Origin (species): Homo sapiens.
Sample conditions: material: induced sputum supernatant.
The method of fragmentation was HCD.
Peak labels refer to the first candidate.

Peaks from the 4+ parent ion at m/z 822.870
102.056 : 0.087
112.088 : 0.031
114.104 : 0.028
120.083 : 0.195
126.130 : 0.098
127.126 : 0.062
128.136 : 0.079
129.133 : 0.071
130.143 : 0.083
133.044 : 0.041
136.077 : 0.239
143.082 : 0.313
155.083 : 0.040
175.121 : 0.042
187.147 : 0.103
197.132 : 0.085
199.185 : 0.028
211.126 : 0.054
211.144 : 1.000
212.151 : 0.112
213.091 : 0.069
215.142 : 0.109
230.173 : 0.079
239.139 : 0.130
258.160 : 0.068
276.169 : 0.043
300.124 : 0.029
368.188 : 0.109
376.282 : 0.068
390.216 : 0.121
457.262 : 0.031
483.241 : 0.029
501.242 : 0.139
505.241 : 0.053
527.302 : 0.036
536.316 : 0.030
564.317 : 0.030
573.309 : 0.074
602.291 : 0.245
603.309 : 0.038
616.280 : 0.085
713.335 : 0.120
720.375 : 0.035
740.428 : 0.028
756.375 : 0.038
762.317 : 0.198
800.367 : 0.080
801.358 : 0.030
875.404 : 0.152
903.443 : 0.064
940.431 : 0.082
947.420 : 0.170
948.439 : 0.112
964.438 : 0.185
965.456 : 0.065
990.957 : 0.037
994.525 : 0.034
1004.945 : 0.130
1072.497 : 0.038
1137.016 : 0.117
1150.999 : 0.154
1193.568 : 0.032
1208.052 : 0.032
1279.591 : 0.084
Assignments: y1 +R 175.121 | y2 +T 276.169 | y3 +N 390.216 | y4 +D 505.241 | y5 +P 602.291 | y6 +C[Carbamidomethyl] 762.317 | y7 +L 875.404 | b5 573.309 | b6 +F 720.375 | b8 +ED 964.438 | b11 +LSD 1279.591 | b16++ 940.431 | b17++ +E 1004.945 | b19++ +YE 1150.999 | b8-NH3 947.420 | a2 258.160 | imm E 102.056 | imm R-NH3 112.088 | imm F 120.083 | imm C(cam) 133.044 | imm Y 136.077
Possible identities:
* RESTVFEDLSDEAERDEYELLC[Carbamidomethyl]PDNTR (99%)
Mods: carbamidomethylation on C22; Calculated monoisotopic mass: 3287.4524 Da; Intensity explained: 38%; From protein: Lactotransferrin (LTF, P02788); Species: Homo sapiens